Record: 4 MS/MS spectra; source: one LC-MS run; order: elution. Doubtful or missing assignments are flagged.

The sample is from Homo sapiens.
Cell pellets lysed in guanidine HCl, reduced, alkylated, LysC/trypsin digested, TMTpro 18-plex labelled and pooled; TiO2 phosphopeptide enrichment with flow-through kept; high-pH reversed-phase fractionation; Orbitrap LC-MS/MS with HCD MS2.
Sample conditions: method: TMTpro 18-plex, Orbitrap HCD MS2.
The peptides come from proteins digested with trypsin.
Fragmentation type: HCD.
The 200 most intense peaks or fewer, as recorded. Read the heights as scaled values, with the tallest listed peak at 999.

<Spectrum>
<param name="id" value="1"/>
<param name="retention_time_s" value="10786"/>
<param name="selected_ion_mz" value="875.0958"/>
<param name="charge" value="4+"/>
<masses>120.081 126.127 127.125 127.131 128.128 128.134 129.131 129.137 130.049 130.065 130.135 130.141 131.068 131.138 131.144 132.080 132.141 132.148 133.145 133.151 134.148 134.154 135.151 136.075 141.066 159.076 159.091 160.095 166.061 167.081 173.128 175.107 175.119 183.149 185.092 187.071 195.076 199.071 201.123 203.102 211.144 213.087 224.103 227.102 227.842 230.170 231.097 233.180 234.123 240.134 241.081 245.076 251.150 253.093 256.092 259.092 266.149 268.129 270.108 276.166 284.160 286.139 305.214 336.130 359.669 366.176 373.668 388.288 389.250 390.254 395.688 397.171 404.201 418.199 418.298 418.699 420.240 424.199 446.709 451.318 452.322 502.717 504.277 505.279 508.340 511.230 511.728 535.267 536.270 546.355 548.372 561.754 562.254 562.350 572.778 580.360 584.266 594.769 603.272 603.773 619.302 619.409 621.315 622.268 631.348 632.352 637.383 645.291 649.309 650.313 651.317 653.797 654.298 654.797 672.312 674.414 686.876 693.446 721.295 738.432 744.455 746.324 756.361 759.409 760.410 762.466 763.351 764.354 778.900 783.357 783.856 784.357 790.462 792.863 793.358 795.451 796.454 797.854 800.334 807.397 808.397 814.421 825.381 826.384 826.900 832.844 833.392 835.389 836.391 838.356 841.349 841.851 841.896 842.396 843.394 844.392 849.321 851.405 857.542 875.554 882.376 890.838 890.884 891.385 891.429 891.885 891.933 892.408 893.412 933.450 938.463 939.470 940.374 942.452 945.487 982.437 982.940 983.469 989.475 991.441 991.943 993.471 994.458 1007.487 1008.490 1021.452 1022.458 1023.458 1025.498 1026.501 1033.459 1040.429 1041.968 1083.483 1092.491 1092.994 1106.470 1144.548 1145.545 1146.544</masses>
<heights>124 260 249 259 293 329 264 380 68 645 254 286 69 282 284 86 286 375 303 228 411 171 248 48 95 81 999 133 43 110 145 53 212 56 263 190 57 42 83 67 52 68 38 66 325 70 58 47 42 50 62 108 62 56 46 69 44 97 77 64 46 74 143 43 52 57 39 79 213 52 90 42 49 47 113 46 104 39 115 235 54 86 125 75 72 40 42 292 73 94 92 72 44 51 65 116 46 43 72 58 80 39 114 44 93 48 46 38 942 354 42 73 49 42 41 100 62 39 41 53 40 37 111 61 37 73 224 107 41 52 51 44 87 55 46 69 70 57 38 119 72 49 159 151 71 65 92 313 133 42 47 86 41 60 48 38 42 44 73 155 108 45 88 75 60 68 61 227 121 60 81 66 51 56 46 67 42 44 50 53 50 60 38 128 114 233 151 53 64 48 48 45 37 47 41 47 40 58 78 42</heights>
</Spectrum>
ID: [TMTpro]-DDNWGETT[Phospho]TVVT[Phospho]GTS[Phospho]EHSIS[Phospho]HDDLTR
Probability: 0.20
Other contenders: [TMTpro]-DDNWGETT[Phospho]TVVTGT[Phospho]S[Phospho]EHSIS[Phospho]HDDLTR [0.15]; [TMTpro]-DDNWGETTT[Phospho]VVT[Phospho]GTS[Phospho]EHSIS[Phospho]HDDLTR [0.10]; [TMTpro]-DDNWGETTT[Phospho]VVTGT[Phospho]S[Phospho]EHSIS[Phospho]HDDLTR [0.05]; something unlisted [0.50]
The doubt is over which residue is modified.
Neutral mass: 3496.354 Da
Assignments, assuming the first: 126.127 = reporter ion | 127.125 = reporter ion | 127.131 = reporter ion | 128.128 = reporter ion | 128.134 = reporter ion | 129.131 = reporter ion | 129.137 = reporter ion | 130.135 = reporter ion | 130.141 = reporter ion | 131.138 = reporter ion | 131.144 = reporter ion | 132.141 = reporter ion | 132.148 = reporter ion | 133.145 = reporter ion | 133.151 = reporter ion | 134.148 = reporter ion | 134.154 = reporter ion | 135.151 = reporter ion | 159.091 = immonium W | 160.095 = immonium W 13C | 175.119 = y1+ | 276.166 = y2+ | 305.214 = whole tag | 389.250 = y3+ | 390.254 = y3+ 13C | 420.240 = b1+ | 504.277 = y4+ | 505.279 = y4+ 13C | 535.267 = b2+ | 536.270 = b2+ 13C | 619.302 = y5+ | 621.315 = a3+ | 649.309 = b3+ | 650.313 = b3+ 13C | 651.317 = b3+ 13C2 | 756.361 = y6+ | 807.397 = a4+ | 808.397 = a4+ 13C | 825.381 = y7-H3PO4+ | 826.384 = y7-H3PO4+ 13C | 835.389 = b4+ | 836.391 = b4+ 13C | 892.408 = b5+ | 893.412 = b5+ 13C | 938.463 = y8-H3PO4+ | 939.470 = y8-H3PO4+ 13C | 1021.452 = b6+ | 1022.458 = b6+ 13C | 1023.458 = b6+ 13C2 | 1025.498 = y9-H3PO4+ | 1026.501 = y9-H3PO4+ 13C

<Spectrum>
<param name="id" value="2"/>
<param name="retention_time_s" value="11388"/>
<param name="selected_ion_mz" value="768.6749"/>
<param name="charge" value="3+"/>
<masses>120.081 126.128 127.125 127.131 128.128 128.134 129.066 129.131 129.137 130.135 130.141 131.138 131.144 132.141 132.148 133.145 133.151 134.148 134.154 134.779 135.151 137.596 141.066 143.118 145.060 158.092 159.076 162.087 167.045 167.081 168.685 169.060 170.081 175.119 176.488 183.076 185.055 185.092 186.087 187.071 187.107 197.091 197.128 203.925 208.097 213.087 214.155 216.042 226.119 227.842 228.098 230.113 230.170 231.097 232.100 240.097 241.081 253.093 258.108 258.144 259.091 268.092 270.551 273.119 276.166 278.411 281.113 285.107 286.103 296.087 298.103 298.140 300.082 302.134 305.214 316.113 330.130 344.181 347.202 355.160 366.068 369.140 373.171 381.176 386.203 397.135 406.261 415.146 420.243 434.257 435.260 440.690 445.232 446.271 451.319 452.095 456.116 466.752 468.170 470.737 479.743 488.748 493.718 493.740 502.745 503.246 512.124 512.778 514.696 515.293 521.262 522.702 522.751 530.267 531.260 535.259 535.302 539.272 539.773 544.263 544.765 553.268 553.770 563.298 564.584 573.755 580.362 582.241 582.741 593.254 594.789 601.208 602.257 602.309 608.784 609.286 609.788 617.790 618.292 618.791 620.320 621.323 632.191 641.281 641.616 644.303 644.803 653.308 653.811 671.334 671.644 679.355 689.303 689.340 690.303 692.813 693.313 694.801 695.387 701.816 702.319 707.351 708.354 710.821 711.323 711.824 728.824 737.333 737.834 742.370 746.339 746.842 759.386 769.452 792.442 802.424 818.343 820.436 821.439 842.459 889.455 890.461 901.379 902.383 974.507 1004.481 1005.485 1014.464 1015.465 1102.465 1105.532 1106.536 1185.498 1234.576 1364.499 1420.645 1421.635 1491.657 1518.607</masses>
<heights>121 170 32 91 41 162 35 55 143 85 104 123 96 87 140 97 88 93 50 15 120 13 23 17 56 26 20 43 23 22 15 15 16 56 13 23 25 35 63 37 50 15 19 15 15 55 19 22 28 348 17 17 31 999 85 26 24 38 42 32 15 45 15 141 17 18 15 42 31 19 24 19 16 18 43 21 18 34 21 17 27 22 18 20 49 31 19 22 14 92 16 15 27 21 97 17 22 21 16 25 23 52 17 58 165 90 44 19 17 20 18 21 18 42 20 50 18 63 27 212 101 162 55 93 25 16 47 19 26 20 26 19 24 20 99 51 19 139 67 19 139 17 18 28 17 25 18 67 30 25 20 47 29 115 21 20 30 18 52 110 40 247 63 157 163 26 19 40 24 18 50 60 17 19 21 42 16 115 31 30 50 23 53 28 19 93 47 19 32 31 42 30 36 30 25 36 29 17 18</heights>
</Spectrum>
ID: [TMTpro]-EEGSLS[Phospho]DTEADAVSGQLPD
Probability: 0.99
Error: +0.6 ppm
Source protein: Leucine-rich repeat-containing protein 47 (LRRC47, Q8N1G4)
Residues: 515-533
Neutral mass: 2303.003 Da
Assignments: 126.128 = reporter ion | 127.125 = reporter ion | 127.131 = reporter ion | 128.128 = reporter ion | 128.134 = reporter ion | 129.131 = reporter ion | 129.137 = reporter ion | 130.135 = reporter ion | 130.141 = reporter ion | 131.138 = reporter ion | 131.144 = reporter ion | 132.141 = reporter ion | 132.148 = reporter ion | 133.145 = reporter ion | 133.151 = reporter ion | 134.148 = reporter ion | 134.154 = reporter ion | 135.151 = reporter ion | 213.087 = y2-H2O+ | 231.097 = y2+ | 232.100 = y2+ 13C | 258.108 = internal ADA | 258.144 = internal GSL | 273.119 = internal SGQ | 298.103 = internal EAD-H2O | 302.134 = internal TEA | 305.214 = whole tag | 316.113 = internal EAD | 344.181 = y3+ | 373.171 = internal DAVS | 386.203 = internal SGQL | 406.261 = a1+ | 434.257 = b1+ | 435.260 = b1+ 13C | 535.302 = a2+ | 563.298 = b2+ | 602.309 = b3-H2O+ | 620.320 = b3+ | 621.323 = b3+ 13C | 679.355 = a4+ | 689.340 = b4-H2O+ | 707.351 = b4+ | 708.354 = b4+ 13C | 792.442 = a5+ | 802.424 = b5-H2O+ | 820.436 = b5+ | 821.439 = b5+ 13C | 889.455 = b6-H3PO4+ | 890.461 = b6-H3PO4+ 13C | 1004.481 = b7-H3PO4+ | 1005.485 = b7-H3PO4+ 13C | 1102.465 = b7+ | 1105.532 = b8-H3PO4+ | 1106.536 = b8-H3PO4+ 13C | 1185.498 = b8-H2O+ | 1234.576 = b9-H3PO4+ | 1420.645 = b11-H3PO4+ | 1518.607 = b11+

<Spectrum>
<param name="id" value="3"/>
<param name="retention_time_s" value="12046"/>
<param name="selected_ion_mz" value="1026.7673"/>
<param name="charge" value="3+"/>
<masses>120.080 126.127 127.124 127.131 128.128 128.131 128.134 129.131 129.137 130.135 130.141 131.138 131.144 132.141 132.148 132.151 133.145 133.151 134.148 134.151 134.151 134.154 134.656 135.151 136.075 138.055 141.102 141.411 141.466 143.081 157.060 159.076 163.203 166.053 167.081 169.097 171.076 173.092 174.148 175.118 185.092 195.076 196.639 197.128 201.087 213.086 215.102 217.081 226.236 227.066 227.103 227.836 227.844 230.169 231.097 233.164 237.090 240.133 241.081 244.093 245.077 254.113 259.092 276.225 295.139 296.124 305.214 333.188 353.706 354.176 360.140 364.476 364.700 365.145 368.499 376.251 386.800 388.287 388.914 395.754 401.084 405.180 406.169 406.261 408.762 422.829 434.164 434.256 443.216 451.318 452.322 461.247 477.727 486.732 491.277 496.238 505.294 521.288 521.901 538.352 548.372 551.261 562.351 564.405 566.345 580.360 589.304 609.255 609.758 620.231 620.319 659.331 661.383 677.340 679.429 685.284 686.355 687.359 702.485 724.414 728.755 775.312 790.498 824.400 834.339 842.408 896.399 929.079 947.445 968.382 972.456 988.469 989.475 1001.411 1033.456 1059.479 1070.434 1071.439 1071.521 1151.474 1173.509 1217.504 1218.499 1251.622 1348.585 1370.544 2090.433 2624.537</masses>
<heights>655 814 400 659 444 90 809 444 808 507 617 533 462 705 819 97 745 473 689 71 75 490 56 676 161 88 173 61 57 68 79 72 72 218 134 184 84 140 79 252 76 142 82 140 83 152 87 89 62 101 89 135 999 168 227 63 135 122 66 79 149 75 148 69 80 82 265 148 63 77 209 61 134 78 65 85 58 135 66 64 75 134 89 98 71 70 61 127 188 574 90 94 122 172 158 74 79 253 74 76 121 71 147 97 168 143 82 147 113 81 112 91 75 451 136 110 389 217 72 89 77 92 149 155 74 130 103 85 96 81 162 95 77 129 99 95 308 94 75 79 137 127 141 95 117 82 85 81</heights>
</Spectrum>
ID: [TMTpro]-ESSS[Phospho]PES[Phospho]FITEEVDESSSPQQGTR at M+1
Probability: 0.30
Other contenders: [TMTpro]-ESSS[Phospho]PESFITEEVDESSS[Phospho]PQQGTR at M+1 [0.20]; [TMTpro]-ESS[Phospho]SPES[Phospho]FITEEVDESSSPQQGTR at M+1 [0.15]; [TMTpro]-ESS[Phospho]SPESFITEEVDESSS[Phospho]PQQGTR at M+1 [0.10]; something unlisted [0.25]
The doubt is over which residue is modified.
Neutral mass: 3077.280 Da (M+1 peak)
Assignments, assuming the first: 120.080 = immonium F | 126.127 = reporter ion | 127.124 = reporter ion | 127.131 = reporter ion | 128.128 = reporter ion | 128.131 = reporter ion | 128.134 = reporter ion | 129.131 = reporter ion | 129.137 = reporter ion | 130.135 = reporter ion | 130.141 = reporter ion | 131.138 = reporter ion | 131.144 = reporter ion | 132.141 = reporter ion | 132.148 = reporter ion | 132.151 = reporter ion | 133.145 = reporter ion | 133.151 = reporter ion | 134.148 = reporter ion | 134.151 = reporter ion | 134.151 = reporter ion | 134.154 = reporter ion | 135.151 = reporter ion | 175.118 = y1+ | 305.214 = whole tag | 333.188 = y3+ | 354.176 = internal PQQ | 360.140 = internal TEE | 406.261 = a1+ | 434.256 = b1+ | 461.247 = y4+ | 521.288 = b2+ | 589.304 = y5+ | 677.340 = b4-H3PO4+ | 686.355 = y6+ | 687.359 = y6+ 13C | 775.312 = b4+ | 842.408 = y8-H2O+ | 947.445 = y9+ | 1001.411 = b6+ | 1070.434 = b7-H3PO4+ | 1071.439 = b7-H3PO4+ 13C | 1173.509 = y11-H2O+ | 1217.504 = b8-H3PO4+ | 1218.499 = b8-H3PO4+ 13C

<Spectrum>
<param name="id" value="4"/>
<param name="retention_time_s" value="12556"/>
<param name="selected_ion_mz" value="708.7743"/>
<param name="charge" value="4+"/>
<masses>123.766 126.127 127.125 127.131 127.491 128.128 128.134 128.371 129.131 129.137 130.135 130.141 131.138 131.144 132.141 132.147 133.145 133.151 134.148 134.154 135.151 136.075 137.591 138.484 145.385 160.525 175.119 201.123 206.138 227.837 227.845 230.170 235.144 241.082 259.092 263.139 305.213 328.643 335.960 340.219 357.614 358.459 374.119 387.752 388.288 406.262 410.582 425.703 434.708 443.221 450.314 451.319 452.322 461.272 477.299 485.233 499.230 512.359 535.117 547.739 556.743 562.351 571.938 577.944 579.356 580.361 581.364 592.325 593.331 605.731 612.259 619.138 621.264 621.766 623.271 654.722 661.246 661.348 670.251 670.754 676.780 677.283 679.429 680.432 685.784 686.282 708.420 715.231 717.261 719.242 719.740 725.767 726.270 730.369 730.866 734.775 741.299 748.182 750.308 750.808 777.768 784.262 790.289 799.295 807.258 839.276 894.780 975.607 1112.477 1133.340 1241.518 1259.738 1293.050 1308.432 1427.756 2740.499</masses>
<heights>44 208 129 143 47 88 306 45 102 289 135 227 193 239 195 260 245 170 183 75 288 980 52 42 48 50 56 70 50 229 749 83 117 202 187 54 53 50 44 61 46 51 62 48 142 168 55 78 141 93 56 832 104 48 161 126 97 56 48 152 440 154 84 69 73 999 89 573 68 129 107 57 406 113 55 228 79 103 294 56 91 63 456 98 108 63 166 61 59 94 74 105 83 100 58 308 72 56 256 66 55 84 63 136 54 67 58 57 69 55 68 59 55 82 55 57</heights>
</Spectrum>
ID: [TMTpro]-TADS[Phospho]S[Phospho]S[Phospho]S[Phospho]EDEEEYVVEK[TMTpro]
Probability: 0.40
Other contenders: [TMTpro]-TADS[Phospho]S[Phospho]S[Phospho]SEDEEEY[Phospho]VVEK[TMTpro] [0.15]; [TMTpro]-TADS[Phospho]S[Phospho]SS[Phospho]EDEEEY[Phospho]VVEK[TMTpro] [0.15]; [TMTpro]-TADS[Phospho]SS[Phospho]S[Phospho]EDEEEY[Phospho]VVEK[TMTpro] [0.10]; something unlisted [0.20]
The doubt is over which residue is modified.
Neutral mass: 2831.068 Da
Assignments, assuming the first: 126.127 = reporter ion | 127.125 = reporter ion | 127.131 = reporter ion | 128.128 = reporter ion | 128.134 = reporter ion | 129.131 = reporter ion | 129.137 = reporter ion | 130.135 = reporter ion | 130.141 = reporter ion | 131.138 = reporter ion | 131.144 = reporter ion | 132.141 = reporter ion | 132.147 = reporter ion | 133.145 = reporter ion | 133.151 = reporter ion | 134.148 = reporter ion | 134.154 = reporter ion | 135.151 = reporter ion | 136.075 = immonium Y | 305.213 = whole tag | 340.219 = y3++ | 374.119 = internal EDE | 406.262 = b1+ | 451.319 = y1+ | 452.322 = y1+ 13C | 477.299 = b2+ | 562.351 = y2-H2O+ | 580.361 = y2+ | 581.364 = y2+ 13C | 592.325 = b3+ | 593.331 = b3+ 13C | 661.348 = b4-H3PO4+ | 679.429 = y3+ | 680.432 = y3+ 13C